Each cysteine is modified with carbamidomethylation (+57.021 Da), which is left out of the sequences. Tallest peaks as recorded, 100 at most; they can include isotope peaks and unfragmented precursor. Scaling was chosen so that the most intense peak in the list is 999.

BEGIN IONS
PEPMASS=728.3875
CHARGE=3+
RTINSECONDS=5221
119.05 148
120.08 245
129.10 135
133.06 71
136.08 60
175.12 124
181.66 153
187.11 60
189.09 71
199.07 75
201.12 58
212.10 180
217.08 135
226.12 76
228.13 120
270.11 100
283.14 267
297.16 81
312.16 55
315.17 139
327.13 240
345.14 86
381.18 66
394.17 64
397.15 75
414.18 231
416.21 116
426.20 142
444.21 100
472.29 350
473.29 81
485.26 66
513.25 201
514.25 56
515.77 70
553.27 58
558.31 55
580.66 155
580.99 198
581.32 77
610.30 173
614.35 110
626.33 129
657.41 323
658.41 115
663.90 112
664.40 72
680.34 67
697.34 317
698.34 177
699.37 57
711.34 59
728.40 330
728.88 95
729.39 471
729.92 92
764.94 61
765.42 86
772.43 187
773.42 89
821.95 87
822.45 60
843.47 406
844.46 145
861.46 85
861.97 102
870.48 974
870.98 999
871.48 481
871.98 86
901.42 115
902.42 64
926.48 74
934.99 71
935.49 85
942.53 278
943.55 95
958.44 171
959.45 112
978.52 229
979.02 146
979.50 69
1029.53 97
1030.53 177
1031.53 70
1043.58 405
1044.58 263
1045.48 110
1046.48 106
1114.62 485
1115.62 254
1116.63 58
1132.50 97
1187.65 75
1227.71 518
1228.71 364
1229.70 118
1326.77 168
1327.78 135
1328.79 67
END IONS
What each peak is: y1 = 175.12; y4 = 472.29; y6 = 657.41; y7 = 772.43; y8 = 843.47; y9 = 942.53; y10 = 1043.58; y11 = 1114.62; y12 = 1227.71; y12^2 = 614.35; y13 = 1326.77; y13^2 = 663.90; y15^2 = 764.94; y16^2 = 821.95; y17^2 = 870.48; y18^2 = 934.99; y19^2 = 978.52; b3 = 228.13; b4 = 315.17; b5 = 444.21; y17-NH3^2 = 861.97; y18-NH3^2 = 926.48; b4-H2O = 297.16; b5-H2O = 426.20; a5 = 416.21; internal VS = 187.11; internal SE-CO = 189.09; internal SE-H2O = 199.07; internal TV = 201.12; internal PN = 212.10; internal SE = 217.08; internal PNA = 283.14; internal PNAM = 414.18; internal PNAMV = 513.25; internal PNAMVL = 626.33; y4 13C = 473.29; internal PNAMV 13C = 514.25; y6 13C = 658.41; y13^2 13C = 664.40; y16^2 13C = 822.45; y17^2 13C = 870.98; y17^2 13C2 = 871.48; y17^2 13C3 = 871.98; y18^2 13C = 935.49; y19^2 13C = 979.02; y10 13C = 1044.58; y11 13C = 1115.62; y11 13C2 = 1116.63; y12 13C = 1228.71; y13 13C = 1327.78; y13 13C2 = 1328.79
Best hit: AGVSEPNAMVLATVADGKPVTR, 99%
Modifications: none
Protein match: Pyridoxine 5'-phosphate oxidase (pdxH, P9WIJ1)
Protein positions: 55-76
Organism: Mycobacterium tuberculosis

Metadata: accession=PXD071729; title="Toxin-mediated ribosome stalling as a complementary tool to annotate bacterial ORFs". The sample was prepared from Mycobacterium tuberculosis H37Rv. The digesting enzyme was trypsin. Spectrometer: Orbitrap Eclipse.